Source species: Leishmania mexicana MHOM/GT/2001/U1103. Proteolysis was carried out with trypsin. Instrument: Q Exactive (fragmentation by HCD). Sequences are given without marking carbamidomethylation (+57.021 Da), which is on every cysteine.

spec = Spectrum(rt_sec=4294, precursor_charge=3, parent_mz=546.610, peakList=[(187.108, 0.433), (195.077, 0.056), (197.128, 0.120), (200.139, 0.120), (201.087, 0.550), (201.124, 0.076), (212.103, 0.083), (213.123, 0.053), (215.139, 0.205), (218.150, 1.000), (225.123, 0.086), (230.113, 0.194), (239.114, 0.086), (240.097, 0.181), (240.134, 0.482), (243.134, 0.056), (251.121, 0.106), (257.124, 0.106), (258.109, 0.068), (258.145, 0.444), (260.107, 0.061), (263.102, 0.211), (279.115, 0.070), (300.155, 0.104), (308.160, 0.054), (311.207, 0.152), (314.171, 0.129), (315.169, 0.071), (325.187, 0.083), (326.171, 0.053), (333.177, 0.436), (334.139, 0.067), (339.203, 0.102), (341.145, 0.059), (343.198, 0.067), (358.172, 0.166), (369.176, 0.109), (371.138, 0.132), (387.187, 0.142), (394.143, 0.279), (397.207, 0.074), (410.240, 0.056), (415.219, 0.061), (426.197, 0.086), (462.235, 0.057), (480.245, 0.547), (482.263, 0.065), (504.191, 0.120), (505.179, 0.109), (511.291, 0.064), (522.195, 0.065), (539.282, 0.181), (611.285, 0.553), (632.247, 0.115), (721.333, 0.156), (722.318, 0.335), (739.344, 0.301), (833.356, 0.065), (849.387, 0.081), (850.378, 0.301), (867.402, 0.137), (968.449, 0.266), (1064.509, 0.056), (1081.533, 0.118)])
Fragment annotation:
218.15 → y_2
333.18 → y_3
480.25 → y_4
611.29 → y_5
739.34 → y_6
867.40 → y_7
968.45 → y_8
1081.53 → y_9
258.15 → b_3
200.14 → y_2-H2O
201.12 → y_2-NH3
315.17 → y_3-H2O
462.24 → y_4-H2O
721.33 → y_6-H2O
722.32 → y_6-NH3
849.39 → y_7-H2O
850.38 → y_7-NH3
1064.51 → y_9-NH3
240.13 → b_3-H2O
339.20 → b_4-H2O
410.24 → b_5-H2O
539.28 → b_6-H2O
187.11 → int SV
197.13 → int LT-H2O
201.09 → int AE
212.10 → int TQ-H2O
215.14 → int LT
225.12 → int EL-H2O
230.11 → int TQ
243.13 → int EL
251.12 → int MF-CO
257.12 → int QQ
260.11 → int QM
263.10 → int FD
279.12 → int MF
300.16 → int VAE
314.17 → int AEL
325.19 → int LTQ-H2O
334.14 → int FDA
343.20 → int LTQ
358.17 → int TQQ
387.19 → int SVAE
394.14 → int MFD
415.22 → int AELT
Peptide: GLSVAELTQQMFDAK - firm
Mods: none